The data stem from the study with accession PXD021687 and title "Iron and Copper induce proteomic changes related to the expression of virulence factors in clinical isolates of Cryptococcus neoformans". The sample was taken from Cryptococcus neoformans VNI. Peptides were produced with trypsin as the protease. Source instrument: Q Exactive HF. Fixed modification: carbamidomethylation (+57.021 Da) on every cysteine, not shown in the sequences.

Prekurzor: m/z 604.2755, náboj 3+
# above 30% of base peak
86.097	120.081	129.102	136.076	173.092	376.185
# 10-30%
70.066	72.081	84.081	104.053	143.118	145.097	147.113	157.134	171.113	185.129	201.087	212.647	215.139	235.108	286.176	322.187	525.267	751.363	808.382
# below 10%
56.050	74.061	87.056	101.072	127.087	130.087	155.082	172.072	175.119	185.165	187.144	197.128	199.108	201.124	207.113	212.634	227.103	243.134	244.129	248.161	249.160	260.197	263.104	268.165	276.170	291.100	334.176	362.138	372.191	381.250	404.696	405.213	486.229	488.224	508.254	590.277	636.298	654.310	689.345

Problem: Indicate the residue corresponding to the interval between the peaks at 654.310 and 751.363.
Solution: Subtraction gives 97.053, which matches the residue mass of proline (P) (97.053).

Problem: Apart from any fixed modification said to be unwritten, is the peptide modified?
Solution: The answer is no.

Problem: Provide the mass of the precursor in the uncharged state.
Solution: Take the m/z, subtract 1.00728, multiply what remains by 3, and you get 1809.805 Da.

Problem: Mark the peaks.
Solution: Imm-P (70.066), y1(2+) (74.061), Imm-K-NH3 (84.081), Imm-N (87.056), Imm-M (104.053), Imm-F (120.081), internal GP-CO (127.087), y1-H2O (129.102), y1-NH3 (130.087), Imm-Y (136.076), y1 (147.113), internal GP (155.082), internal GN (172.072), internal PE-CO (199.108), internal PE (227.103), internal DF-CO (235.108), internal KD (244.129), y2 (248.161), internal DF (263.104), b2 (276.170), y7(2+) (376.185), y8(2+) (404.696), y9(2+) (486.229), y5 (525.267), y6-H2O (636.298), y6 (654.310), y7 (751.363), y8 (808.382)

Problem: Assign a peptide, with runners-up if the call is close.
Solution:
1) FKDFMGNYGPEGGYTK | 99%

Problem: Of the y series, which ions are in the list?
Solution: y1, y2, y5, y6, y7, y8 and y9.

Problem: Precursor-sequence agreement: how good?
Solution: The computed m/z is 604.2750; the error is therefore +0.8 ppm.

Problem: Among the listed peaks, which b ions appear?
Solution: b2.

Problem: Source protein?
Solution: ADP-ribosylation factor GTPase-activating protein 1 (CNAG_05050, J9VRH3), residues 83 to 98.